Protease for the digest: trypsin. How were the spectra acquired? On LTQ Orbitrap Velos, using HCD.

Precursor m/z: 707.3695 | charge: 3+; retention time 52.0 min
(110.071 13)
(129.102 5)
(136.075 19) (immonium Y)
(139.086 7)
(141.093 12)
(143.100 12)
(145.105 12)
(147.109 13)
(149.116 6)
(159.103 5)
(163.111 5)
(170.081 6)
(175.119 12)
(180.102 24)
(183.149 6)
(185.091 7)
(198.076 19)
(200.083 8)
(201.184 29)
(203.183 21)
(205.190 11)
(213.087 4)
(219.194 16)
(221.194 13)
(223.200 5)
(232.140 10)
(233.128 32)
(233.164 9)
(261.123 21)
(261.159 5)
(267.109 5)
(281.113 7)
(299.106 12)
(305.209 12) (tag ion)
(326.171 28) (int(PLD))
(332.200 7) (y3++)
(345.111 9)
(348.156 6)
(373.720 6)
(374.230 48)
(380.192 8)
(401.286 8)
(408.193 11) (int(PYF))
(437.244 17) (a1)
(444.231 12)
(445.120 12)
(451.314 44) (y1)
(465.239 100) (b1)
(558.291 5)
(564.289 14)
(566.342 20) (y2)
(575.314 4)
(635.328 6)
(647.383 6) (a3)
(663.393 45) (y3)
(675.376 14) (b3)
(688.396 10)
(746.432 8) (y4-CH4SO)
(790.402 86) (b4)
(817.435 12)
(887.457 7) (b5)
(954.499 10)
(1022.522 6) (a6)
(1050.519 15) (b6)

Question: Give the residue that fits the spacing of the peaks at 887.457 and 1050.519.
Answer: A residue mass of 163.063, that of tyrosine (Y), matches the observed gap of 163.062.

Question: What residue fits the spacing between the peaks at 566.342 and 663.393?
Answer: With a residue mass of 97.053, proline (P) matches the gap of 97.051.

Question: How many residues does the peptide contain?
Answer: 12 amino acid residues.

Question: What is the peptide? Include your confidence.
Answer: (itraq8)-C(cam)PLDPYFIM(ox)PDK(itraq8)
Confidence: near certain

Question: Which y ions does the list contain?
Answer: y1, y2 and y3.

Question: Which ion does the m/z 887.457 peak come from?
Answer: You are looking at b5 at m/z 887.457, which corresponds to the first 5 residues (CPLDP), charge 1+.

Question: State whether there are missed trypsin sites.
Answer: Zero missed sites.